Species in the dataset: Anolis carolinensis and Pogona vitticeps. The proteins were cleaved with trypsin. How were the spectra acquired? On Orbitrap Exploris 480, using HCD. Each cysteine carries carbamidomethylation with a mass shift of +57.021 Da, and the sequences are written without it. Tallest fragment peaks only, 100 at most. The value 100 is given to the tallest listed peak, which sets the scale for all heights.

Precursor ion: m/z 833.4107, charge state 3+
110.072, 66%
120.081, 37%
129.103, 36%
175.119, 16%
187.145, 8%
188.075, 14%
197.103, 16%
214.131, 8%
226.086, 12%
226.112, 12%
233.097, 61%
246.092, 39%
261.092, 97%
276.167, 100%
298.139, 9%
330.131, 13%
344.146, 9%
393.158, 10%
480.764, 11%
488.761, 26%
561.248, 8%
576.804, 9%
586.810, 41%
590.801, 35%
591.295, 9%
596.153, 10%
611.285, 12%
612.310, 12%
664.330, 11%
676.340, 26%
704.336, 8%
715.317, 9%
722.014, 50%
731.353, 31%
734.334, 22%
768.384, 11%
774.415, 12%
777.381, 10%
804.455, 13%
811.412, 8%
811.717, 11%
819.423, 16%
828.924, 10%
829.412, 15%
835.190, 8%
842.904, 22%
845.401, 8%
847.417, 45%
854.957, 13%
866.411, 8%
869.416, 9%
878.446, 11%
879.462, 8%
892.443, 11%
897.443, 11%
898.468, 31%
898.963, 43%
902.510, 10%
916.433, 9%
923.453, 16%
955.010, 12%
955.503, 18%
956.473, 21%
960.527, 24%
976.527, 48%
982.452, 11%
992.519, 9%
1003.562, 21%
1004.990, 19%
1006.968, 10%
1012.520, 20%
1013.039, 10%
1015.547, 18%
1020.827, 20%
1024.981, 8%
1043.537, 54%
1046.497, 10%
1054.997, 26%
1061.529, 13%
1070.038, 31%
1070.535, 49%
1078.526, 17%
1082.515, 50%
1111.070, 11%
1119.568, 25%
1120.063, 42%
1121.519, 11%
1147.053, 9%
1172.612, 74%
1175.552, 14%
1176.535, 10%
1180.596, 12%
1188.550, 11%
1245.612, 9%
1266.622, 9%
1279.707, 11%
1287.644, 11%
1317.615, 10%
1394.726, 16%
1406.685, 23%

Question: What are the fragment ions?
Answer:
* 261.092 = b2+
* 233.097 = a2+
* 1070.535 = y19++ isotope
* 898.963 = y16++ isotope
* 1120.063 = y20++ isotope
* 129.103 = y1-H2O+
* 898.468 = y16++
* 1070.038 = y19++
* 1119.568 = y20++
* 1003.562 = y9+
* 1012.520 = y18++
* 1394.726 = y12+
* 854.957 = y15++
* 1061.529 = y19-NH3++
* 955.010 = y17++
* 774.415 = y7+
* 1279.707 = y11+
* 902.510 = y8+

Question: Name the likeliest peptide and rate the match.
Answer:
- MEVDDLSSNIDYLTKNKANAEK	0.99